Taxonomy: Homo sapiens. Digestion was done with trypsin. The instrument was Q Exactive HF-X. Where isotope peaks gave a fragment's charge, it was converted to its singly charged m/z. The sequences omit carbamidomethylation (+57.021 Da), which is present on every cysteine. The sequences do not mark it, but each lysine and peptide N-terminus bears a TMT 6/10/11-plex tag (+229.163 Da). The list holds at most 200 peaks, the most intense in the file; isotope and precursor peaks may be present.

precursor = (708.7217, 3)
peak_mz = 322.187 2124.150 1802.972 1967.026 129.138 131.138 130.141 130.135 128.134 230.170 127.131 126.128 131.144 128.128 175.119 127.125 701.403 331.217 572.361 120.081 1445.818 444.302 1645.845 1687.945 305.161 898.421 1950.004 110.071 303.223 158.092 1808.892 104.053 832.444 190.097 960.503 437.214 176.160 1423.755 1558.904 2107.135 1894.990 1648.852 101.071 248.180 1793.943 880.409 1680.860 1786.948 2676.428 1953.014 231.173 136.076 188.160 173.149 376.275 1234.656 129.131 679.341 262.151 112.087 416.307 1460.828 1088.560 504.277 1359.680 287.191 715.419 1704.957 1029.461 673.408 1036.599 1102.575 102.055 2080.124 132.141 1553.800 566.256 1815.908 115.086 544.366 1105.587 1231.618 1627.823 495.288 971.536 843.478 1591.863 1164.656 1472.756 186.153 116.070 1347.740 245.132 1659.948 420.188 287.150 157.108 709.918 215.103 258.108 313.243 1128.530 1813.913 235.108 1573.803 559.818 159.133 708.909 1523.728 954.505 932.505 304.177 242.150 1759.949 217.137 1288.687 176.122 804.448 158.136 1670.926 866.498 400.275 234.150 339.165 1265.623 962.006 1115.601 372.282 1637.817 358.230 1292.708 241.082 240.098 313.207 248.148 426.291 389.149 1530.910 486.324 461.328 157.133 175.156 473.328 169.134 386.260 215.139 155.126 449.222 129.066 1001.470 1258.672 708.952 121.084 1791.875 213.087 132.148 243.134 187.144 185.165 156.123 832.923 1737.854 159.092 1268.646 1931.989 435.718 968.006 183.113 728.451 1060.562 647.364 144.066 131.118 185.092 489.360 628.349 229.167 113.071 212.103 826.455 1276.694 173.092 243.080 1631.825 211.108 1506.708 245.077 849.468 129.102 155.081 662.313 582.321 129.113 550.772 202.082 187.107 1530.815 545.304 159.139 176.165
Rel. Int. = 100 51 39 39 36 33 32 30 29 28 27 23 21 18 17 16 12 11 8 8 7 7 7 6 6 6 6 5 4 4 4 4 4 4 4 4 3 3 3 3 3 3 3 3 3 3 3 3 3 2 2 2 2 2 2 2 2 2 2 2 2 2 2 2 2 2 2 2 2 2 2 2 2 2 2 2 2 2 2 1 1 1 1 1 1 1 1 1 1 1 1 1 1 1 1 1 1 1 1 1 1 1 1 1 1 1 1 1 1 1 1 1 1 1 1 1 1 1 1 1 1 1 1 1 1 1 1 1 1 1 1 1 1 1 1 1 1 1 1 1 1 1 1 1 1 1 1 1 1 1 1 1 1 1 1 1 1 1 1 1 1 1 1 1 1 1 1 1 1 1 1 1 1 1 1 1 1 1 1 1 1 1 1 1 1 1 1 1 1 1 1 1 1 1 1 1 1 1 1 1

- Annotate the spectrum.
  - y1 +R, 175.119
- y2 +F, 322.187
- y3 +D, 437.214
- y4 +E, 566.256
- y5 +L, 679.341
- y6 +K, 1036.599
- y7 +Q, 1164.656
- y8 +Q, 1292.708
- y9 +M, 1423.755
- y11 +QE, 1680.860
- y12 +I, 1793.943
- b1 +T, 331.217
- b2 +I, 444.302
- b3 +Q, 572.361
- b4 +E, 701.403
- b5 +M, 832.444
- b6 +Q, 960.503
- b7 +Q, 1088.560
- b8 +K, 1445.818
- b9 +L, 1558.904
- b10 +E, 1687.945
- b11 +D, 1802.972
- y1-H2O, 157.108
- y1-NH3, 158.092
- y2-H2O, 304.177
- y2-NH3, 305.161
- y3-NH3, 420.188
- y5-NH3, 662.313
- b2-H2O, 426.291
- b10-NH3, 1670.926
- a1, 303.223
- a2, 416.307
- a3, 544.366
- a4, 673.408
- a5, 804.448
- a6, 932.505
- a7, 1060.562
- a9, 1530.910
- a10, 1659.948
- parent, 2124.150
- LE-CO internal, 215.139
- QE-H2O internal, 240.098
- IQ internal, 242.150
- LE internal, 243.134
- ED internal, 245.077
- QE internal, 258.108
- QEM internal, 389.149
- QK internal, 486.324
- KLED internal, 715.419
- QKLE internal, 728.451
- immonium Q, 101.071
- immonium E, 102.055
- immonium M, 104.053
- immonium R-NH3, 112.087
- immonium F, 120.081
- immonium R, 129.113
- cleaved tag, 230.170
- reporter ion, 126.128
- reporter ion, 127.125
- reporter ion, 127.131
- reporter ion, 128.128
- reporter ion, 128.134
- reporter ion, 129.131
- reporter ion, 129.138
- reporter ion, 130.135
- reporter ion, 130.141
- reporter ion, 131.138
- reporter ion, 131.144
- immonium F 13C, 121.084
- reporter ion 13C, 132.141
- reporter ion 13C, 132.148
- y1 13C, 176.122
- cleaved tag 13C, 231.173

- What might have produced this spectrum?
  TIQEMQQKLEDFR, very high, 99%

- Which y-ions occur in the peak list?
  y1, y2, y3, y4, y5, y6, y7, y8, y9, y11 and y12.

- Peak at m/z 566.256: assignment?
  m/z 566.256 is identified as y4, representing the last 4 residues (EDFR), charge 1+.